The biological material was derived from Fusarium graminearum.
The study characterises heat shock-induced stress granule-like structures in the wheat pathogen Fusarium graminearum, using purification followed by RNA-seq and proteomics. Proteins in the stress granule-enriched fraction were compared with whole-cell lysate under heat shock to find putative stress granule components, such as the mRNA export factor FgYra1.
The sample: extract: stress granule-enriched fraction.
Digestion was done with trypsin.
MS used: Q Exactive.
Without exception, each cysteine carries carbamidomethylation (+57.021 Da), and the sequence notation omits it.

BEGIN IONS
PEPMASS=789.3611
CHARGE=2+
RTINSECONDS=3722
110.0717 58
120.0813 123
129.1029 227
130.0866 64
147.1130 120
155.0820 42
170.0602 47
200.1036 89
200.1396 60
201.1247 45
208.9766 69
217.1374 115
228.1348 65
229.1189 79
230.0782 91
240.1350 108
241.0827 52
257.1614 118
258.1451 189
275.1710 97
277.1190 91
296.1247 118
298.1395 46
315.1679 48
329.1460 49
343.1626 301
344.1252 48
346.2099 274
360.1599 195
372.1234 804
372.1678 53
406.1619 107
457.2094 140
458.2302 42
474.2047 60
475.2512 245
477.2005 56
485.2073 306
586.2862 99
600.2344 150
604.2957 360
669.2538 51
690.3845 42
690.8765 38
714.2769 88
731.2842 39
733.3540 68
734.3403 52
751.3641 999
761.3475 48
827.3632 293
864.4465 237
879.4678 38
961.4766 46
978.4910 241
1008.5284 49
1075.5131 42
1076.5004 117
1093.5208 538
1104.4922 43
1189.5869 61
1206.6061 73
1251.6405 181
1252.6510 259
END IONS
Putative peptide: (pyro)-QEMLDNIFEEAQK
Match probability: 0.99
Molecular formula: C68H104N16O25S | Monoisotopic mass: 1576.7079 Da | Bonds covered: 11 of 12 | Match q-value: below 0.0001 | Protein's organism: Gibberella zeae | Observed mass: 1576.708 Da | Order not fixed by the main ion series: Q1-E2
Assignments:
- Imm-F, 120.0813
- y1-H2O, 129.1029
- y1-NH3, 130.0866
- y1, 147.1130
- int(AQ), 200.1036
- int(NI-CO), 200.1396
- int(LD-CO), 201.1247
- int(NI), 228.1348
- int(LD), 229.1189
- int(DN), 230.0782
- b2, 241.0827
- y2-H2O, 257.1614
- y2-NH3, 258.1451
- y2, 275.1710
- int(FE), 277.1190
- int(EAQ), 329.1460
- int(LDN), 343.1626
- a3, 344.1252
- y3, 346.2099
- int(MLD), 360.1599
- b3, 372.1234
- int(FEE), 406.1619
- a4, 457.2094
- y4-NH3, 458.2302
- int(MLDN), 474.2047
- y4, 475.2512
- int(FEEA), 477.2005
- b4, 485.2073
- y5-H2O, 586.2862
- b5, 600.2344
- y5, 604.2957
- b6, 714.2769
- y6-H2O, 733.3540
- y6-NH3, 734.3403
- y6, 751.3641
- b7, 827.3632
- y7, 864.4465
- y8, 978.4910
- y9-H2O, 1075.5131
- y9-NH3, 1076.5004
- y9, 1093.5208
- y10-NH3, 1189.5869
- y10, 1206.6061